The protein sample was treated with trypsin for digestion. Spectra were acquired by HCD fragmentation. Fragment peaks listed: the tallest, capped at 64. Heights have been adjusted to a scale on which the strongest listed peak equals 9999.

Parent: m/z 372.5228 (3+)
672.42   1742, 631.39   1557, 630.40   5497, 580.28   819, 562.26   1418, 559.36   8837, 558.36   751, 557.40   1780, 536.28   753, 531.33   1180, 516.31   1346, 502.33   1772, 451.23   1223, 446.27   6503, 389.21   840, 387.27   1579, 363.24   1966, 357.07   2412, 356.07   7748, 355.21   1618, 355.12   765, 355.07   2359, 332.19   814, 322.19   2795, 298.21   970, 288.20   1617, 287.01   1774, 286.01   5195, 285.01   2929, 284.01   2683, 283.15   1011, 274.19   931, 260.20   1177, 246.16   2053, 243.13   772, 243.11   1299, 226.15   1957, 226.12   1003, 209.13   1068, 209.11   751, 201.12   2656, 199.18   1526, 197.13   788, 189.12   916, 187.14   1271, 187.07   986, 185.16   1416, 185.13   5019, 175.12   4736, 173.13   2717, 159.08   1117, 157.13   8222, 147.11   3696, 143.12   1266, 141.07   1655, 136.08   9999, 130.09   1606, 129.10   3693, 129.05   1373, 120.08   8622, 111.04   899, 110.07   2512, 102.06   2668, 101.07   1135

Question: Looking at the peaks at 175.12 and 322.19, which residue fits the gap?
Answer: Delta = 147.07; match: phenylalanine (F) (residue mass 147.07).

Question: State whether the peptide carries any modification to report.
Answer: No.

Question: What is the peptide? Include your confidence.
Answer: KPFYEEFR
Estimated probability: 95%

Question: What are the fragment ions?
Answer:
136.08,imm Y
120.08,imm F
175.12,y1
322.19,y2
102.06,imm E
226.15,b2
355.21,b3-H2O
562.26,y4-H2O
451.23,y3
209.13,b2-NH3
226.12,y3 2+
536.28,b4

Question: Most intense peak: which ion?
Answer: The m/z 136.08 peak is imm Y, meaning the immonium ion of tyrosine.

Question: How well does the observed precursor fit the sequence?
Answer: The calculated m/z comes out at 372.5222, for an error of +1.6 ppm.

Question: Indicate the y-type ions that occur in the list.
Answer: y1, y2 and y3.